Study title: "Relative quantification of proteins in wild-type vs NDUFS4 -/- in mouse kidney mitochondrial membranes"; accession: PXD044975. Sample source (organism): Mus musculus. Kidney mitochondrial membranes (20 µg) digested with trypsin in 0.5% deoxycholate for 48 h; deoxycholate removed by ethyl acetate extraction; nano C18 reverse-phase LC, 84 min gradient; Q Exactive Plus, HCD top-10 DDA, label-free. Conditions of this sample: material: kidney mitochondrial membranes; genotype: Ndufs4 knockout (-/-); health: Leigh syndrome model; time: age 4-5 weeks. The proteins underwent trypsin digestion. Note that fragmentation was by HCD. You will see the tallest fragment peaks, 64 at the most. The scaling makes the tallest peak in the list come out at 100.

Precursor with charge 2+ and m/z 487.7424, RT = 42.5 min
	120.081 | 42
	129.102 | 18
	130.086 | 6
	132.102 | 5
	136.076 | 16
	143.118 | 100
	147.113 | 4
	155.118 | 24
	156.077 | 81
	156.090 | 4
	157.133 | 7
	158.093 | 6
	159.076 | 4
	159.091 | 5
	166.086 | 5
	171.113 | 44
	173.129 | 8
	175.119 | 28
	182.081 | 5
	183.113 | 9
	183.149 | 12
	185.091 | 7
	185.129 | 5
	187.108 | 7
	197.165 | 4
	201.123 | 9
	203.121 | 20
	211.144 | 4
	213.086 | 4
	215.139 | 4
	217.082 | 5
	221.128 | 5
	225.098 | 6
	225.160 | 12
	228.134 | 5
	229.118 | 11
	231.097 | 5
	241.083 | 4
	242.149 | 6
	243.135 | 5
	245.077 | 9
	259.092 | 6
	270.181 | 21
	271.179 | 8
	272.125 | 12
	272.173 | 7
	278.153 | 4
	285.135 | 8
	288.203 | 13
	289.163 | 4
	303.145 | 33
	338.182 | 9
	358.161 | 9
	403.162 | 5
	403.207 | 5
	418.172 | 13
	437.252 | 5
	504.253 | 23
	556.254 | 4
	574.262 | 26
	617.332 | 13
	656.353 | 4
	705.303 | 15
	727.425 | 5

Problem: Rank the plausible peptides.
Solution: GIVMGVDFH (confidence 0.99)

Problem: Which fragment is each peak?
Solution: 120.081: immonium F; 143.118: a2; 156.077: y1; 171.113: b2; 270.181: b3; 272.125: int GVD; 285.135: y2-H2O; 303.145: y2; 403.162: int MGVD; 418.172: y3; 556.254: y5-H2O; 574.262: y5; 705.303: y6

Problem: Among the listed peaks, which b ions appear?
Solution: b2 and b3.

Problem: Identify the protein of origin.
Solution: Low-density lipoprotein receptor-related protein 2 (Lrp2, A2ARV4), residues 423 to 431.